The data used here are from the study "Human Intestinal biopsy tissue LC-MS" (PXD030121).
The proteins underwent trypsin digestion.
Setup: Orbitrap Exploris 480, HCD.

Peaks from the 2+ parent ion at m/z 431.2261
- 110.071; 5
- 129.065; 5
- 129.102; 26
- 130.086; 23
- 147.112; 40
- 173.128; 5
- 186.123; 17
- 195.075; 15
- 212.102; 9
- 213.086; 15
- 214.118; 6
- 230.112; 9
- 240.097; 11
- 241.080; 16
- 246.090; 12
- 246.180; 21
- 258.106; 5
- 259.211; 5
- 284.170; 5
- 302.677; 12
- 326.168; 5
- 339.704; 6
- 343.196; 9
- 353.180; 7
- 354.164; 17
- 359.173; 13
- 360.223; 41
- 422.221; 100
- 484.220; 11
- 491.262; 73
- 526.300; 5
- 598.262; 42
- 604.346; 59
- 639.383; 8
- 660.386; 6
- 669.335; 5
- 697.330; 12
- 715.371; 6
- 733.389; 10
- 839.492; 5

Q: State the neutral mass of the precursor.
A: The expression (m/z − 1.00728) × 2 evaluates to 860.438 Da.

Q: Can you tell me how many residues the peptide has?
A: The peptide is 7 residues long.

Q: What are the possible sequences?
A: QELMNVK
Probability correct: 0.99

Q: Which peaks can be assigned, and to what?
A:
| m/z | ion |
|---|---|
| 129.102 | y1-H2O |
| 130.086 | y1-NH3 |
| 147.112 | y1 |
| 186.123 | internal NV-CO |
| 214.118 | internal NV |
| 230.112 | a2 |
| 240.097 | b2-H2O |
| 241.080 | b2-NH3 |
| 246.090 | internal MN |
| 246.180 | y2 |
| 258.106 | b2 |
| 302.677 | y5^2 |
| 343.196 | a3 |
| 353.180 | b3-H2O |
| 354.164 | b3-NH3 |
| 359.173 | internal LMN |
| 360.223 | y3 |
| 422.221 | precursor-H2O^2 |
| 484.220 | b4-H2O |
| 491.262 | y4 |
| 598.262 | b5-H2O |
| 604.346 | y5 |
| 697.330 | b6-H2O |
| 715.371 | y6-H2O |
| 733.389 | y6 |

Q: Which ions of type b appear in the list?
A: b2.

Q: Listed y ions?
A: y1, y2, y3, y4, y5 and y6.

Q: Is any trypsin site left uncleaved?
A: No missed cleavages.